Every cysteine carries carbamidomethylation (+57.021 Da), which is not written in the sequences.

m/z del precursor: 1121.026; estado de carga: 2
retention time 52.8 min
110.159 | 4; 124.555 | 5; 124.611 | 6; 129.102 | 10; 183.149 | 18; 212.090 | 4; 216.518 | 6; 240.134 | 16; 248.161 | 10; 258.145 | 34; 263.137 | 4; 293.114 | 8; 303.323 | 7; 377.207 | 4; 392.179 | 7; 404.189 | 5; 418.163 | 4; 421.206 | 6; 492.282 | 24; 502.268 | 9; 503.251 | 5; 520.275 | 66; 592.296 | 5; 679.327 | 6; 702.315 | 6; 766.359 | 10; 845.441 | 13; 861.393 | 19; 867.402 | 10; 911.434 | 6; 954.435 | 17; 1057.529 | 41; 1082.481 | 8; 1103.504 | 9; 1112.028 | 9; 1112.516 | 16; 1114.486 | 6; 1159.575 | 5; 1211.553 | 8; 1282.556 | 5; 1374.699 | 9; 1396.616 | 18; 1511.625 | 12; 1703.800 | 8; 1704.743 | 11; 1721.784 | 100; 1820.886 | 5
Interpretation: KEYVPLDNAEQSTSSSQETK
Confidence: 99%
Lower-ranked matches: none
Modifications: none
Chemical formula: C93H149N25O39
Calculated mass: 2240.0445 Da
Intensity explained: 79%
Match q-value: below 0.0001
Neutral mass: 2240.037 Da
Order taken from the database: K1-E2, P5-L6, S16-Q17, T19-K20
Fragment annotation:
* 129.102 = y1-H2O
* 240.134 = b2-H2O
* 248.161 = y2
* 258.145 = b2
* 263.137 = internal YV
* 293.114 = internal EY
* 377.207 = y3
* 392.179 = internal EYV
* 404.189 = b3-NH3
* 421.206 = b3
* 492.282 = a4
* 502.268 = b4-H2O
* 503.251 = b4-NH3
* 520.275 = b4
* 592.296 = y5
* 679.327 = y6
* 766.359 = y7
* 845.441 = b7
* 861.393 = y16++
* 867.402 = y8
* 954.435 = y9
* 1082.481 = y10
* 1112.028 = p-H2O++
* 1112.516 = p-NH3++
* 1159.575 = b10
* 1211.553 = y11
* 1282.556 = y12
* 1396.616 = y13
* 1511.625 = y14
* 1703.800 = y16-H2O
* 1704.743 = y16-NH3
* 1721.784 = y16
* 1820.886 = y17

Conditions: Peptides were generated by digestion with trypsin. These are HCD spectra.